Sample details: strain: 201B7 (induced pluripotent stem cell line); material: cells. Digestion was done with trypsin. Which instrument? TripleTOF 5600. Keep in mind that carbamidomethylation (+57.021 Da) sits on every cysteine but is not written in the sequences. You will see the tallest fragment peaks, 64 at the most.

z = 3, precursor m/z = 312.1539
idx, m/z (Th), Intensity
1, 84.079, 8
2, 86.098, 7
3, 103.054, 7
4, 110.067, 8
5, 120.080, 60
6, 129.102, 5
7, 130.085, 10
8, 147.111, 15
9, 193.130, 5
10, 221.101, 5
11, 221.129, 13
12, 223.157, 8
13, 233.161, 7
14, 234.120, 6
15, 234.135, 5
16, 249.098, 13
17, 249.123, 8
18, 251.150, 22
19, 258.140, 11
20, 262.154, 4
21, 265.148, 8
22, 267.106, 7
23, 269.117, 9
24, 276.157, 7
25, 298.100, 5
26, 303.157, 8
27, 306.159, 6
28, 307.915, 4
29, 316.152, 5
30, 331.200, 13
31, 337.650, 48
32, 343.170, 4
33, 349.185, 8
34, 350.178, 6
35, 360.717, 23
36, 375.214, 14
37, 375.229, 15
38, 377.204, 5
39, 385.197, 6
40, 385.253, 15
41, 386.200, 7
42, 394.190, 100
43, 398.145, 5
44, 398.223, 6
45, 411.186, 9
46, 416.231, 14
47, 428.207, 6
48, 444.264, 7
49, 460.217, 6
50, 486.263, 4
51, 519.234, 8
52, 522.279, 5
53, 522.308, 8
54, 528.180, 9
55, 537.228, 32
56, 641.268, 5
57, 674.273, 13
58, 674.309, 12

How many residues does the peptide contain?
Residue count: 7.

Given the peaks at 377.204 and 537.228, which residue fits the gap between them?
The difference is 160.024, which corresponds to cysteine (C) with carbamidomethylation, residue mass 160.031.

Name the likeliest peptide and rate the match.
FLHCTEK (99%)

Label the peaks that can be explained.
L/I immonium = 86.098; F immonium = 120.080; y1-18 = 129.102; y1-17 = 130.085; y1 = 147.111; a2 = 233.161; internal LH = 251.150; y2-18 = 258.140; y4^2 = 269.117; y2 = 276.157; y5^2 = 337.650; y3 = 377.204; y6^2 = 394.190; b3 = 398.223; y4-18 = 519.234; y4 = 537.228